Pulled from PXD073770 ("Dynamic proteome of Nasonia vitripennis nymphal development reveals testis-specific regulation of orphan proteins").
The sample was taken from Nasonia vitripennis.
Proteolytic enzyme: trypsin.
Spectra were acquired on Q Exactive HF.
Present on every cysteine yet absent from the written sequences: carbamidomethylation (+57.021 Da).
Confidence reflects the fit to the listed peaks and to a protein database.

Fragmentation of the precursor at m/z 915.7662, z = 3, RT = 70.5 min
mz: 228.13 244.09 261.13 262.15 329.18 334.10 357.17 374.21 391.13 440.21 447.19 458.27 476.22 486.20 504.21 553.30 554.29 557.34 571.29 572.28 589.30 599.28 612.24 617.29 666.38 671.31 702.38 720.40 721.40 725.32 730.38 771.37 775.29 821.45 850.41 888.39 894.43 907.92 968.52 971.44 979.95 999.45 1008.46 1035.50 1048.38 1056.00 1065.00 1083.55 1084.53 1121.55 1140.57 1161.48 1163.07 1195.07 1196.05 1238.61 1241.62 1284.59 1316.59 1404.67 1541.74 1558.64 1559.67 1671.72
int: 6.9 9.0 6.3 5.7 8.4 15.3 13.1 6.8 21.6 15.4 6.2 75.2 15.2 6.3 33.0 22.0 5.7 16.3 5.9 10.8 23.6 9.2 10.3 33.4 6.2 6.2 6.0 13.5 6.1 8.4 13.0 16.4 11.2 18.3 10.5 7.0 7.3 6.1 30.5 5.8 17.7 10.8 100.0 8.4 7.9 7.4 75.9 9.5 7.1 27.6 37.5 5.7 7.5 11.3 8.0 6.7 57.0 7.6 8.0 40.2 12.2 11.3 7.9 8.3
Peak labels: y2 at 262.15; y4 at 458.27; y5 at 557.34; y6 at 720.40; y7 at 821.45; y8 at 968.52; y9 at 1083.55; y10 at 1140.57; y11 at 1241.62; y12 at 1404.67; y13 at 1541.74; y13^2+ at 771.37; y15^2+ at 850.41; y16^2+ at 907.92; y18^2+ at 979.95; y19^2+ at 1008.46; y20^2+ at 1065.00; y21^2+ at 1121.55; y22^2+ at 1195.07; y25^2+ at 1316.59; b3 at 228.13; b4 at 357.17; b5 at 504.21; b6 at 617.29; b7 at 730.38; b14^2+ at 671.31; y18-NH3^2+ at 971.44; y19-H2O^2+ at 999.45; y20-H2O^2+ at 1056.00; b5-CH4SO at 440.21; b5-H2O at 486.20; b6-CH4SO at 553.30; b6-H2O at 599.28; b7-CH4SO at 666.38; a4 at 329.18; a5 at 476.22; a6 at 589.30; parent-CH4SO^3+ at 894.43; int. GGE at 244.09; int. M(ox)I at 261.13; int. GEM(ox) at 334.10; int. M(ox)IL at 374.21; int. GGEM(ox) at 391.13; int. GEM(ox)I at 447.19
Top candidate: IGGEM(ox)ILGGSDSAHYTGDFTYVPVSR
Posterior probability: 99%
Modified residues: oxidation on M5
Share of listed intensity explained: 85%
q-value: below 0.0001
Protein match: Peptidase A1 domain-containing protein (100114169, A0A7M7G1X4)
Residues: 216-241
Protein's organism: Nasonia vitripennis
Neutral mass: 2744.277 Da